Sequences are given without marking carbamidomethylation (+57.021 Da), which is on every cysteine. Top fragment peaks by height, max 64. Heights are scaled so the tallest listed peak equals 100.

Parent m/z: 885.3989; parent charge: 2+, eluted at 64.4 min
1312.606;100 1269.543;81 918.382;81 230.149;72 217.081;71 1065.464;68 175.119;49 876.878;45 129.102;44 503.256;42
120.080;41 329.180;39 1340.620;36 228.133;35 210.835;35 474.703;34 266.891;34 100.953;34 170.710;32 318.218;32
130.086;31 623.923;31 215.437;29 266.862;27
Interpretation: SEVNAGFFYHDAEQR, probability 90%
Intensity explained: 39%
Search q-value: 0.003
Protein match: T-complex protein 1 subunit zeta (AXG93_777s1070, A0A176VNV5)
Position in protein: 313-327
Taxon: Marchantia polymorpha
Observed mass: 1768.783 Da
Order not shown by the fragments: S1-E2, V3-N4, G6-F7, F8-D11, A12-Q14
Assignments: 120.080 Imm-F; 175.119 y1; 217.081 b2; 503.256 y4; 876.878 parent-NH3²⁺; 1065.464 y8; 1269.543 y10; 1340.620 y11

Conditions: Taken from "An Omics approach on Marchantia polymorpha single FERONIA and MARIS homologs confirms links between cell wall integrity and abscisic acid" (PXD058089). The analysed material came from Marchantia polymorpha. The sample: run type: fraction series; material: thallus with rhizoids; pooled conditions: Tak-1, Tak-2, Mpfer-1, Mpmri-1; extract: strong cation exchange fractionation; fraction: SCX fraction 8. Enzymatic digestion was performed using trypsin. Instrument: Q Exactive Plus, HCD.